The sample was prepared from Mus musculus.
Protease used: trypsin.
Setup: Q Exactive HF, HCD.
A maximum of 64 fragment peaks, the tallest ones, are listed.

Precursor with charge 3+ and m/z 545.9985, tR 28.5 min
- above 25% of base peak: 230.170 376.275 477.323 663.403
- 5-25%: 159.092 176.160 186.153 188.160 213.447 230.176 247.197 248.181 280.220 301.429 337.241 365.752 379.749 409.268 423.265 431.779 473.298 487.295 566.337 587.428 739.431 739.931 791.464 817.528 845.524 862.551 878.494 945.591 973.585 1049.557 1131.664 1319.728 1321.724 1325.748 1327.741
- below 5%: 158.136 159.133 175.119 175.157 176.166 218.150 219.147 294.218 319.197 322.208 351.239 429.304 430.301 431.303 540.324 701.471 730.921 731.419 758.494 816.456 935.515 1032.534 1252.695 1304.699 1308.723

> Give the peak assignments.
- 376.275: y1
- 477.323: y2
- 663.403: y3
- 791.464: y4
- 878.494: y5
- 935.515: y6
- 1049.557: y7
- 587.428: b1
- 294.218: b1++
- 701.471: b2
- 351.239: b2++
- 758.494: b3
- 379.749: b3++
- 845.524: b4
- 423.265: b4++
- 973.585: b5
- 487.295: b5++
- 1032.534: y7-NH3
- 817.528: a4
- 945.591: a5
- 540.324: precursor-NH3+++
- 159.092: immonium W
- 230.170: tag ion

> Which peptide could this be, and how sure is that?
[TMT6plex]-K[TMT6plex]NGSQWTK[TMT6plex], probability 99%

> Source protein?
Actin-related protein 2/3 complex subunit 1A (Arpc1a, Q9R0Q6), residues 37 to 44 (not unique: other genes encoding it, 1).